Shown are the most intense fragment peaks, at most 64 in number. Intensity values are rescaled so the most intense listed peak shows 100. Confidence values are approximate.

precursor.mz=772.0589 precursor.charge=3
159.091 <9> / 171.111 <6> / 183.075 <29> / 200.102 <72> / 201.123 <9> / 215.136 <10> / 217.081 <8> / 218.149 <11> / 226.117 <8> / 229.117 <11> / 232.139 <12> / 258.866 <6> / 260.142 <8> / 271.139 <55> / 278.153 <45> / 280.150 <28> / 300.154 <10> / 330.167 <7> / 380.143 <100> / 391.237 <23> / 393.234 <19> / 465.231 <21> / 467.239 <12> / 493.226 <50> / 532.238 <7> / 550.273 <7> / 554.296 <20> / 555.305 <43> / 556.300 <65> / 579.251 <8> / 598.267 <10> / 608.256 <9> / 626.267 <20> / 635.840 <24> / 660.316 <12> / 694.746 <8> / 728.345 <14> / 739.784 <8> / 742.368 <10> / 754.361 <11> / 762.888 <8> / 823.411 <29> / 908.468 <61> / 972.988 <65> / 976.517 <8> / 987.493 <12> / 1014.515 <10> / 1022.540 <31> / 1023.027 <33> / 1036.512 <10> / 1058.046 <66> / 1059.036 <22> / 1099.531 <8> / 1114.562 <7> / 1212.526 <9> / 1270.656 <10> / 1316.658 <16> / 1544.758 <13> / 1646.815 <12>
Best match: AQAVEGLTEVEEEELRAELAK 90%
Modifications: none
Precursor error: -6.5 ppm
Cleavages seen: 8 of 20
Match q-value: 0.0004
Stretches of unproven order: A1-Q2, G6-L7, E9-V10, E11-L19, A20-K21
Fragment matches: 218.149 = y2, 1316.658 = y11, 1544.758 = y13, 823.411 = y14++, 908.468 = y16++, 972.988 = y17++, 1022.540 = y18++, 1058.046 = y19++, 200.102 = b2, 271.139 = b3, 201.123 = y2-NH3, 183.075 = b2-NH3, 300.154 = int. AVE, 330.167 = int. TEV

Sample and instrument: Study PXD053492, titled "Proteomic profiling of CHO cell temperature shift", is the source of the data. Species sampled: Cricetulus griseus. The sample: strain: CHO-K1 (monoclonal antibody producing); material: cells; medium: SFM-II; treatment: temperature shift to 31 °C. Digested with trypsin. Instrument: Orbitrap Eclipse; fragmentation: HCD.